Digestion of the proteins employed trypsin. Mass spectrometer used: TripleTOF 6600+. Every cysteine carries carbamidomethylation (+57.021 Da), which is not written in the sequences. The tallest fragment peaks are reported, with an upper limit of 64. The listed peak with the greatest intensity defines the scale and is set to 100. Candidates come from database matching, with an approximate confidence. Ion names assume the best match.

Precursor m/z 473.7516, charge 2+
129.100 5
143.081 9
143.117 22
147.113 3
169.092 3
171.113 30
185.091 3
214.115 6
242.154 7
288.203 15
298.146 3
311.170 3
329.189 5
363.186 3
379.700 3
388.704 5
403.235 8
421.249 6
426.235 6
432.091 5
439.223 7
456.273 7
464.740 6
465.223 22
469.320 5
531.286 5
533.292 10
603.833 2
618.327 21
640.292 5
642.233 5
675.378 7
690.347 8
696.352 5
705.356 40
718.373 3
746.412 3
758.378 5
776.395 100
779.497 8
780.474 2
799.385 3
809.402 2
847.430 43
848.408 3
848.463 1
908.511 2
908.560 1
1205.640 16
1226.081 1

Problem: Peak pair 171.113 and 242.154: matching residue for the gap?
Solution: Subtraction gives 71.041, which matches the residue mass of alanine (A) (71.037).

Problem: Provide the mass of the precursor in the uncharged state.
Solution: 945.489 Da = 2 × (m/z − 1.00728).

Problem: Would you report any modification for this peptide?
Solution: Modifications to report: none.

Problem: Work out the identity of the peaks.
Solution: internal AA at 143.08, a2 at 143.12, b2 at 171.11, b3 at 242.15, y2 at 288.20, b4-H2O at 311.17, y7-H2O++ at 379.70, y7++ at 388.70, precursor-H2O++ at 464.74, y4 at 531.29, y5 at 618.33, y6 at 705.36, y7-H2O at 758.38, y7 at 776.40, y8 at 847.43

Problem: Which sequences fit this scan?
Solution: {"VAASSDQLR": "98%"}

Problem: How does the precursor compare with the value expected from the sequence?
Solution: From the calculated m/z, 473.7513, an error of +0.7 ppm follows.